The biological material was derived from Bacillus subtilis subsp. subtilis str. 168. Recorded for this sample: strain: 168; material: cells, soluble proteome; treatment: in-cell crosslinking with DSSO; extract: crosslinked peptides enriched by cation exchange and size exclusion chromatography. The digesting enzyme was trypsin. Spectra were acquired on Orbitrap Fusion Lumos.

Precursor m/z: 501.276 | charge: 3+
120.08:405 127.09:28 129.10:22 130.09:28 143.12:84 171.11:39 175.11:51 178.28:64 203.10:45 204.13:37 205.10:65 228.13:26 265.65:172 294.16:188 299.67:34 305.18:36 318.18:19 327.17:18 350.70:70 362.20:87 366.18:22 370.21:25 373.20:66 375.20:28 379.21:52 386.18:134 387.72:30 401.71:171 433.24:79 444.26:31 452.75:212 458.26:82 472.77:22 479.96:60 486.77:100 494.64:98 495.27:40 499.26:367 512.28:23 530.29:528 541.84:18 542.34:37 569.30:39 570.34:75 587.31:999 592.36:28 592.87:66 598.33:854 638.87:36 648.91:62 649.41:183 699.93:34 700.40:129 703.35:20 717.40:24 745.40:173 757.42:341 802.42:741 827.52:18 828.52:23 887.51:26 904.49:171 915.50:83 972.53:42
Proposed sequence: RNDLVFGIGPAGTGK
Chance of being right: 0.99
Modified residues: none
Formula: C66H108N20O20
Monoisotopic mass: 1500.8049 Da
Bond coverage: 11 of 14
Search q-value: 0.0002
Source protein: PhoH-like protein (phoH, P46343)
Protein's organism: Bacillus subtilis
What each peak is:
y7: 587.31
b5: 598.33
b7: 802.42
y6: 530.29
Imm-F: 120.08
b4: 499.26
y9: 757.42
y10²⁺: 452.75
y7²⁺: 294.16
b6: 745.40
y6²⁺: 265.65
y10: 904.49
b7²⁺: 401.71
b3: 386.18
y8: 700.40
b9²⁺: 486.77
y4: 362.20
internal GI-CO: 143.12
b8: 915.50
b8²⁺: 458.26
y5: 433.24
a5: 570.34
y8²⁺: 350.70
b6²⁺: 373.20
internal FG: 205.10
y9²⁺: 379.21
b9: 972.53
precursor-H2O³⁺: 495.27
internal GI: 171.11
y7-H2O: 569.30
y2: 204.13
y3: 305.18
b5²⁺: 299.67
y1-NH3: 130.09
internal FGIG: 375.20
a8: 887.51
internal GIG: 228.13
y9-H2O²⁺: 370.21
a6: 717.40
y6-H2O: 512.28
y1-H2O: 129.10
internal FGI: 318.18
internal PAGT: 327.17